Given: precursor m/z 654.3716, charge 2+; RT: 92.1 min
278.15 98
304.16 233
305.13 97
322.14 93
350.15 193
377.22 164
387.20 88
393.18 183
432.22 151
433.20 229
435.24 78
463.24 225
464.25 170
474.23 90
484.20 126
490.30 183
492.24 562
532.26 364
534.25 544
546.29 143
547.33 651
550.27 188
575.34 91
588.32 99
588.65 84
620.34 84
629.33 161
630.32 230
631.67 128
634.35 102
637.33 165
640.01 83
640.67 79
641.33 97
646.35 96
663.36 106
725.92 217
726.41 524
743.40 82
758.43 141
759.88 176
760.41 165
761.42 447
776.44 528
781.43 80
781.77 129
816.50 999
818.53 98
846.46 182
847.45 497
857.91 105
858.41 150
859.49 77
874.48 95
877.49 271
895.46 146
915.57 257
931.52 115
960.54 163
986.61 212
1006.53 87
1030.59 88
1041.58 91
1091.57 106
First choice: TGYAVGVLGLVMK, 99%
Modified residues: none
Molecular formula: C60H102N14O16S
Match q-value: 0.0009
Neutral mass: 1306.729 Da
Residues whose order the peaks leave open: T1-G2, G6-L8, M12-K13
Peak labels:
y2	278.15
y3	377.22
y4	490.30
y5	547.33
y8	816.50
y9	915.57
y10	986.61
y11++	575.34
b3	322.14
b4	393.18
b5	492.24
b8	761.42
b10	931.52
b11	1030.59
b5-H2O	474.23
b7-H2O	630.32
b8-H2O	743.40
a5	464.25

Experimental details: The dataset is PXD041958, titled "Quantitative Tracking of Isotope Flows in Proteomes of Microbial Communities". Sample details: organism: acid mine drainage microbial community; material: biofilm; time: time point 0; setting: laboratory bioreactor, 40 °C, aerobic. Enzyme: trypsin. Instrument: LTQ Orbitrap Velos; fragmentation: CID.